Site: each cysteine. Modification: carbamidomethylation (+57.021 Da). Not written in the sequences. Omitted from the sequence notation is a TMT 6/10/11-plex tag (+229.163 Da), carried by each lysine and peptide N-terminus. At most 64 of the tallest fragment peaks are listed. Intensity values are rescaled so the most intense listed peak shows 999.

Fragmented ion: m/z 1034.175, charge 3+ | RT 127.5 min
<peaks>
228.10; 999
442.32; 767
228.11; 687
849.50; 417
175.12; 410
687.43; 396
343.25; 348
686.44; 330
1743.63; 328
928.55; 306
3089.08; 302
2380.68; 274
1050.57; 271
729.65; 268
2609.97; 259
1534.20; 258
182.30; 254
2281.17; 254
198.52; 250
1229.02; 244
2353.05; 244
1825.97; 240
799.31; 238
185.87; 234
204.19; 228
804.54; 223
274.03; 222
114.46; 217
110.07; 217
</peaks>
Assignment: IVPFYSGGNCVTDEFEEGIQDIILR, good, 90%
Mods: only the fixed ones
Elemental formula: C136[13C]4H215N32[15N]O44S
Bonds covered: 6 of 24
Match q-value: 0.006
Protein match: BAG family molecular chaperone regulator 5 (Bag5, Q8CI32)
Position in protein: 109-133
Organism: Mus musculus
Residues whose order the peaks leave open: P3-F4, S6-G8, N9-L24
Peaks accounted for: 175.12 -> y1 | 343.25 -> b1 | 442.32 -> b2 | 686.44 -> b4 | 849.50 -> b5 | 1050.57 -> b8

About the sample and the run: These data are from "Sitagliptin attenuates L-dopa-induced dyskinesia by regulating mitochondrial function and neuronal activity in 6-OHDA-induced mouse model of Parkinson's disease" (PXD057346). Sample source (organism): Mus musculus. The study tests whether sitagliptin, an antidiabetic drug, reduces L-dopa-induced dyskinesia in a mouse model of Parkinson's disease made by unilateral 6-OHDA lesion. Lesioned mice received L-dopa with vehicle or with sitagliptin for 11 days, and striatal proteomes were compared by TMT 11-plex labelling with high-pH fractionation. The peptides result from digestion with trypsin. Measured on Orbitrap Exploris 240 (HCD).